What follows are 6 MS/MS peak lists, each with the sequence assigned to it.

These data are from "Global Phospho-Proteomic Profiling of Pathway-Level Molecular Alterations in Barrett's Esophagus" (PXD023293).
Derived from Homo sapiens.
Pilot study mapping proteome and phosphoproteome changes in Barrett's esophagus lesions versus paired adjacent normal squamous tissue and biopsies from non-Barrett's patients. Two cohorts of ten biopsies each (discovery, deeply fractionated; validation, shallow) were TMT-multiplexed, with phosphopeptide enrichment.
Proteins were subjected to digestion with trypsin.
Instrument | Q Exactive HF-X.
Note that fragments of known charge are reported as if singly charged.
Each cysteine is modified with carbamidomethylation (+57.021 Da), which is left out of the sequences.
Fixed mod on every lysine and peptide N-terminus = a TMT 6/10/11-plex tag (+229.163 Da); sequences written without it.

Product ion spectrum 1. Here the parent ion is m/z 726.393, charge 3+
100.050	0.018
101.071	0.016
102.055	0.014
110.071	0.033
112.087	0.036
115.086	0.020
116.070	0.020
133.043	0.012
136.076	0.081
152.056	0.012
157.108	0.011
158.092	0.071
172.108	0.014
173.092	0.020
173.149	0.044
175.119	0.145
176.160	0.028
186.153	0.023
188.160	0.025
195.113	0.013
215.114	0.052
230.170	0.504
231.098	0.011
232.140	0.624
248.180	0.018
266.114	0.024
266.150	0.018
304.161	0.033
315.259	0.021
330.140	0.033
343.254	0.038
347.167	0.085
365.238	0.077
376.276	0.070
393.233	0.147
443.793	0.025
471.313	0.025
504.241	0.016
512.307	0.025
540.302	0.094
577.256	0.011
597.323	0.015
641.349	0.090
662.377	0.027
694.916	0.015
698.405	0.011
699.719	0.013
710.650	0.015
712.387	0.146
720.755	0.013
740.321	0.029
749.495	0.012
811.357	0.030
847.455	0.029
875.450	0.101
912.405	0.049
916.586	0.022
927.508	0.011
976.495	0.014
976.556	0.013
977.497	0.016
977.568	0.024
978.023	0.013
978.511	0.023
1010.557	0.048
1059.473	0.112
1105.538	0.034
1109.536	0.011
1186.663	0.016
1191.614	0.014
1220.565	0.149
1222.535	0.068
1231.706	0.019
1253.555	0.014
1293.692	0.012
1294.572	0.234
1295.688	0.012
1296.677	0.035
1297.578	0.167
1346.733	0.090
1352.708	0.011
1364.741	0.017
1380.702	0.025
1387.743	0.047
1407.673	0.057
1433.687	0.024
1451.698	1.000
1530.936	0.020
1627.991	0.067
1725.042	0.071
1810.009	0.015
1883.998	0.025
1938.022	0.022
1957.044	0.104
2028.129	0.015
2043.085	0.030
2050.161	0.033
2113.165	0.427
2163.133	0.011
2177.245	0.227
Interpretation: LQQAQEM[Oxidation]LKEAEER
Confidence in the match: 90%
Bonds covered: 6 of 13
Fragment annotation:
| m/z | ion |
|---|---|
| 101.071 | imm(Q) |
| 102.055 | imm(E) |
| 112.087 | imm(R-NH3) |
| 157.108 | y1-H2O |
| 158.092 | y1-NH3 |
| 175.119 | y1 |
| 230.170 | whole tag |
| 304.161 | y2 |
| 315.259 | a1 |
| 343.254 | b1 |
| 471.313 | b2 |
| 504.241 | y4 |
| 927.508 | b6 |
| 1186.663 | y8-CH4SO |
| 1810.009 | b12-CH4SO |

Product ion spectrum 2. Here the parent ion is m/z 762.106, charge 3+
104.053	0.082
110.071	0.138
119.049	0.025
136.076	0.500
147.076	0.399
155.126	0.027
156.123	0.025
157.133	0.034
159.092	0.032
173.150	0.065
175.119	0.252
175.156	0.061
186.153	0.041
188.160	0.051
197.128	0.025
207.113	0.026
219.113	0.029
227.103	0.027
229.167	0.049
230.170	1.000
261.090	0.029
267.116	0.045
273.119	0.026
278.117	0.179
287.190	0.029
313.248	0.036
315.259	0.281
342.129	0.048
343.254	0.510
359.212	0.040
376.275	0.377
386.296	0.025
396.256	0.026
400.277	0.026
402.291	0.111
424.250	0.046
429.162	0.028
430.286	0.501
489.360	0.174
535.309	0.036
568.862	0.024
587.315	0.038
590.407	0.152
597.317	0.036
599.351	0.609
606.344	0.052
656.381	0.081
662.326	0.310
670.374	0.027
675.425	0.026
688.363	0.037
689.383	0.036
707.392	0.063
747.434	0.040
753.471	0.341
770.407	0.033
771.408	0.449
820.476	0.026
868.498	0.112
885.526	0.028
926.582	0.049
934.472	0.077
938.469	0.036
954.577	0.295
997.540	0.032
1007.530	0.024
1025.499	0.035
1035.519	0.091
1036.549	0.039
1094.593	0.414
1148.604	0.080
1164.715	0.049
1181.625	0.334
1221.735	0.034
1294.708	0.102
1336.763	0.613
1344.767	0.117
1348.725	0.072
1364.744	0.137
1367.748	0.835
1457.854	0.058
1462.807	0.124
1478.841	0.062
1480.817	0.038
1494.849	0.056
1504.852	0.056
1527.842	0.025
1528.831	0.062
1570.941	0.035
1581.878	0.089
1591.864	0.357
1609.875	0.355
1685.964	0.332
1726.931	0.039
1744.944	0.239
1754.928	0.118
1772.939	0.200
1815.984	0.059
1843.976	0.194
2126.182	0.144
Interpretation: GHYTIGKEIIDPVLDR
Confidence in the match: 99%
Bonds covered: 9 of 15
Fragment annotation:
| m/z | ion |
|---|---|
| 110.071 | imm(H) |
| 136.076 | imm(Y) |
| 175.119 | y1 |
| 230.170 | whole tag |
| 273.119 | y2-NH3 |
| 287.190 | b1 |
| 396.256 | a2 |
| 424.250 | b2 |
| 587.315 | b3 |
| 599.351 | y5 |
| 688.363 | b4 |
| 1344.767 | b8 |
| 1457.854 | b9 |
| 1570.941 | b10 |
| 1685.964 | b11 |

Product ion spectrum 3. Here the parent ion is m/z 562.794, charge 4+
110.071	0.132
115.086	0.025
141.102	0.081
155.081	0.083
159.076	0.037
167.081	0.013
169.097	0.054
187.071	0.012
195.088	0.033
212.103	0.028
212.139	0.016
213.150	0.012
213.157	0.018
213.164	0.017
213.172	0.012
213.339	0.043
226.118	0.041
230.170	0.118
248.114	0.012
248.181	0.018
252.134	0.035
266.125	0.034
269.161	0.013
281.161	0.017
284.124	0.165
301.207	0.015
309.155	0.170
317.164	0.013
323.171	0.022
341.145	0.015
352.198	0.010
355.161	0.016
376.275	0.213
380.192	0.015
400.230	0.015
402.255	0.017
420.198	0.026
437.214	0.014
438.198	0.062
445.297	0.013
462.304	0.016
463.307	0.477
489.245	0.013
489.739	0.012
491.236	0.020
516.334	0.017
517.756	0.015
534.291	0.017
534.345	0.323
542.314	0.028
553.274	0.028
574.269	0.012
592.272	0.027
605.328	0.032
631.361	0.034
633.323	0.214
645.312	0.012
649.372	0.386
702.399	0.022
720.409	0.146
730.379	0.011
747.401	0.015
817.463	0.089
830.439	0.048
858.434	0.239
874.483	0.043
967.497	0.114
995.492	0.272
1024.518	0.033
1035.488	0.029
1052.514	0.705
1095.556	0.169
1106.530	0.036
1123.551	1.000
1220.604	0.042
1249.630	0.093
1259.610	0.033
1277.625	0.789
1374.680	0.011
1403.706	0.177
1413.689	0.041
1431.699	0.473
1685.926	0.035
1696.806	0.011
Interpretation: ATCAPQHGAPGPGPADASK
Confidence in the match: 99%
Bonds covered: 17 of 18
Fragment annotation:
| m/z | ion |
|---|---|
| 110.071 | imm(H) |
| 141.102 | int. AP-CO |
| 155.081 | int. PG |
| 159.076 | int. AS |
| 169.097 | int. AP |
| 187.071 | int. AD |
| 195.088 | int. HG |
| 212.103 | int. GPG |
| 226.118 | int. PQ |
| 230.170 | whole tag |
| 252.134 | int. PGP |
| 266.125 | int. QH |
| 284.124 | int. PAD |
| 301.207 | b1 |
| 309.155 | int. PGPG |
| 323.171 | int. APGP |
| 341.145 | int. GPAD |
| 352.198 | y5-NH3 2+ |
| 355.161 | int. PADA |
| 376.275 | y1 |
| 400.230 | y6-H2O 2+ |
| 402.255 | b2 |
| 420.198 | int. PQHG |
| 438.198 | int. PGPAD |
| 445.297 | y2-H2O |
| 463.307 | y2 |
| 489.245 | b7-H2O 2+ |
| 489.739 | b7-NH3 2+ |
| 491.236 | int. PQHGA |
| 516.334 | y3-H2O |
| 517.756 | b8-H2O 2+ |
| 534.291 | a3 |
| 534.345 | y3 |
| 553.274 | b9-H2O 2+ |
| 605.328 | a4 |
| 631.361 | y4-H2O |
| 633.323 | b4 |
| 649.372 | y4 |
| 702.399 | y5-H2O |
| 720.409 | y5 |
| 730.379 | b5 |
| 817.463 | y6 |
| 830.439 | a6 |
| 858.434 | b6 |
| 874.483 | y7 |
| 967.497 | a7 |
| 995.492 | b7 |
| 1024.518 | a8 |
| 1035.488 | b8-NH3 |
| 1052.514 | b8 |
| 1095.556 | a9 |
| 1106.530 | b9-NH3 |
| 1123.551 | b9 |
| 1220.604 | b10 |
| 1249.630 | a11 |
| 1259.610 | b11-H2O |
| 1277.625 | b11 |
| 1374.680 | b12 |
| 1403.706 | a13 |
| 1413.689 | b13-H2O |
| 1431.699 | b13 |
| 1696.806 | b16-H2O |

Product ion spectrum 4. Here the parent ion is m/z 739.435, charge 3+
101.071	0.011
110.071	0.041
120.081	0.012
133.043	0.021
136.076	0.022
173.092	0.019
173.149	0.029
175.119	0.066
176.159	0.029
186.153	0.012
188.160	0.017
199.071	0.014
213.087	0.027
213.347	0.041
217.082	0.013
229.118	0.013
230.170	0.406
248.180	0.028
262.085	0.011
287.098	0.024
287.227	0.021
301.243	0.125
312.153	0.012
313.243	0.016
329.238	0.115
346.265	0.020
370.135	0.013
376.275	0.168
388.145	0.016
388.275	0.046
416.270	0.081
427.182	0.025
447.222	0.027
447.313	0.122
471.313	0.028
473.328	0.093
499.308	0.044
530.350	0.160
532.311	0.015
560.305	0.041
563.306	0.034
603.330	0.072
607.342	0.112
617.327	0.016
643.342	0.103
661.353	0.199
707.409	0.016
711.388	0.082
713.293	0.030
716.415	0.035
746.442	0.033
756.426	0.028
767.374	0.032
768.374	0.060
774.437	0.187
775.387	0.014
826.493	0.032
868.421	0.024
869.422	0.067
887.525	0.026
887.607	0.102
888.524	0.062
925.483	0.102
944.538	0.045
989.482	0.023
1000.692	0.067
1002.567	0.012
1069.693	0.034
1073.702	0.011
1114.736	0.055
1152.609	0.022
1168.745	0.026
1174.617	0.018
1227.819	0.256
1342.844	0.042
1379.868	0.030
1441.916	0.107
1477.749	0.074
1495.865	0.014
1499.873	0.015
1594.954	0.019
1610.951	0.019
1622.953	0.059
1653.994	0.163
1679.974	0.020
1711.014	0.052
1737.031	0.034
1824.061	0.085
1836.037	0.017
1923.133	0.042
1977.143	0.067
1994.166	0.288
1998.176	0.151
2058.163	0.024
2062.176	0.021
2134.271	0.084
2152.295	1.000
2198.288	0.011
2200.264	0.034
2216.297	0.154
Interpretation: VSM[Oxidation]PDVDLNLKGPK
Confidence in the match: 99%
Bonds covered: 12 of 13
Fragment annotation:
| m/z | ion |
|---|---|
| 230.170 | whole tag |
| 301.243 | a1 |
| 312.153 | int. PDV |
| 329.238 | b1 |
| 376.275 | y1 |
| 388.275 | a2 |
| 416.270 | b2 |
| 427.182 | int. PDVD |
| 473.328 | y2 |
| 499.308 | b3-CH4SO |
| 530.350 | y3 |
| 563.306 | b3 |
| 711.388 | b5-CH4SO |
| 775.387 | b5 |
| 887.607 | y4 |
| 925.483 | b7-CH4SO |
| 944.538 | y13 2+ |
| 989.482 | b7 |
| 1000.692 | y5 |
| 1114.736 | y6 |
| 1152.609 | b9-CH4SO |
| 1227.819 | y7 |
| 1342.844 | y8 |
| 1441.916 | y9 |
| 1622.953 | b11-CH4SO |
| 1653.994 | y11 |
| 1679.974 | b12-CH4SO |
| 1737.031 | y12-CH4SO |
| 1824.061 | y13-CH4SO |
| 2216.297 | prec |

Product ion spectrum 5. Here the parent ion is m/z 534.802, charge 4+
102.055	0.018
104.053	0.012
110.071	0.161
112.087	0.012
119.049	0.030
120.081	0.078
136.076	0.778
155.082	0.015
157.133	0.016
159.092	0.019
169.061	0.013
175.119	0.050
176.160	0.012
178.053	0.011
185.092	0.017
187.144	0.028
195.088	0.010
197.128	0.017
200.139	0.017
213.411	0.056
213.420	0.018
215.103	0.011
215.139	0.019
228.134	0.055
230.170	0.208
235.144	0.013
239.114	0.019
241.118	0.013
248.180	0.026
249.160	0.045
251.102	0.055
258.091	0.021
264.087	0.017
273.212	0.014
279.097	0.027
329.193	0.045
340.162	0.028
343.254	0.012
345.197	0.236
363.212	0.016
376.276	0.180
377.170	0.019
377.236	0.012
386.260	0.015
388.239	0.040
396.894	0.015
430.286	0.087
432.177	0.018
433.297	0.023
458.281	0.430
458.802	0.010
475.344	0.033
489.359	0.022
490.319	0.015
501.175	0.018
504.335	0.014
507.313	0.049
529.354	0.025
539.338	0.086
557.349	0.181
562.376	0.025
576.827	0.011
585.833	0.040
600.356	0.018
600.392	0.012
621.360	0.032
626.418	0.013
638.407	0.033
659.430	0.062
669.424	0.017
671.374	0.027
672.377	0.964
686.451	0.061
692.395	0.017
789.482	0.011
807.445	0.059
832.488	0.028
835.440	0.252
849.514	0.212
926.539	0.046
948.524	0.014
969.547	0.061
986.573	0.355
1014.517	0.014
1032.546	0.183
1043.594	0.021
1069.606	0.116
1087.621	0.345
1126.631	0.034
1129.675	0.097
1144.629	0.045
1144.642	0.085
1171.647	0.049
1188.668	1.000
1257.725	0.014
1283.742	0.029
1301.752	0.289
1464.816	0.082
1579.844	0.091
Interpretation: DLVDYITTHYKGPR
Confidence in the match: 99%
Bonds covered: 12 of 13
Fragment annotation:
| m/z | ion |
|---|---|
| 110.071 | imm(H) |
| 112.087 | imm(R-NH3) |
| 136.076 | imm(Y) |
| 155.082 | int. GP |
| 175.119 | y1 |
| 187.144 | int. IT-CO |
| 197.128 | int. IT-H2O |
| 215.103 | int. VD |
| 215.139 | int. IT |
| 230.170 | whole tag |
| 239.114 | int. TH |
| 251.102 | int. DY-CO |
| 279.097 | int. DY |
| 329.193 | y3 |
| 340.162 | int. TTH |
| 345.197 | b1 |
| 363.212 | y7 3+ |
| 396.894 | y8 3+ |
| 430.286 | a2 |
| 458.281 | b2 |
| 529.354 | a3 |
| 539.338 | b3-H2O |
| 557.349 | b3 |
| 585.833 | y8-H2O 2+ |
| 669.424 | y4-NH3 |
| 672.377 | b4 |
| 686.451 | y4 |
| 807.445 | a5 |
| 832.488 | y5-NH3 |
| 835.440 | b5 |
| 849.514 | y5 |
| 948.524 | b6 |
| 969.547 | y6-NH3 |
| 986.573 | y6 |
| 1069.606 | y7-H2O |
| 1087.621 | y7 |
| 1171.647 | y8-NH3 |
| 1188.668 | y8 |
| 1283.742 | y9-H2O |
| 1301.752 | y9 |
| 1464.816 | y10 |
| 1579.844 | y11 |

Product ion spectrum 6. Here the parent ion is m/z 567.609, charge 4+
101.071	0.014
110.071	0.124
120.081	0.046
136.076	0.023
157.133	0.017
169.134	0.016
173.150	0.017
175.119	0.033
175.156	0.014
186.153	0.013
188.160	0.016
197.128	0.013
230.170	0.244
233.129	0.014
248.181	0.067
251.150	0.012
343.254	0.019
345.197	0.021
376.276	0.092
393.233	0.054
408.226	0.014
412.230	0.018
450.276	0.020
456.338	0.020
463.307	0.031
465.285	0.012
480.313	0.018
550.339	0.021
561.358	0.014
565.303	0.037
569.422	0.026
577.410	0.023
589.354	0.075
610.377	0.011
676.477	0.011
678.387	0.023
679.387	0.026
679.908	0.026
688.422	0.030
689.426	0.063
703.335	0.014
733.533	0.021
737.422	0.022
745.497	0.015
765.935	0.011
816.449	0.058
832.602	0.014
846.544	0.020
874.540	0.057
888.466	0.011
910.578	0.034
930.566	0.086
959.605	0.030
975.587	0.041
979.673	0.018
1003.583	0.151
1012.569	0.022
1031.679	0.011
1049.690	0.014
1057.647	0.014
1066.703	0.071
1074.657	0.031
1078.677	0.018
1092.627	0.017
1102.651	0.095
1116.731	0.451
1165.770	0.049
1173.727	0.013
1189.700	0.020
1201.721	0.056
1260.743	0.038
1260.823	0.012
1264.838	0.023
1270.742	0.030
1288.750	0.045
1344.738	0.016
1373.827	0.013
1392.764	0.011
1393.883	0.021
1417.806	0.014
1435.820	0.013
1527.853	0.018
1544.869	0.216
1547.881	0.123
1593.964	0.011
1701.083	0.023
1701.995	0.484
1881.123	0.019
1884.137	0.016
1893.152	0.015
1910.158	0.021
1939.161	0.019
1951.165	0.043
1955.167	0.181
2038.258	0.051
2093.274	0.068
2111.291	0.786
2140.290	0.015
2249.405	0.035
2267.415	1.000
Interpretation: SKAEEVVSFVKK
Confidence in the match: 90%
Bonds covered: 10 of 11
Fragment annotation:
| m/z | ion |
|---|---|
| 120.081 | imm(F) |
| 230.170 | whole tag |
| 376.276 | y1 |
| 733.533 | y2 |
| 745.497 | b3 |
| 832.602 | y3 |
| 846.544 | a4 |
| 874.540 | b4 |
| 975.587 | a5 |
| 979.673 | y4 |
| 1003.583 | b5 |
| 1066.703 | y5 |
| 1074.657 | a6 |
| 1102.651 | b6 |
| 1165.770 | y6 |
| 1173.727 | a7 |
| 1201.721 | b7 |
| 1264.838 | y7 |
| 1270.742 | b8-H2O |
| 1288.750 | b8 |
| 1393.883 | y8 |
| 1417.806 | b9-H2O |
| 1435.820 | b9 |
| 1593.964 | y10 |
| 2267.415 | prec |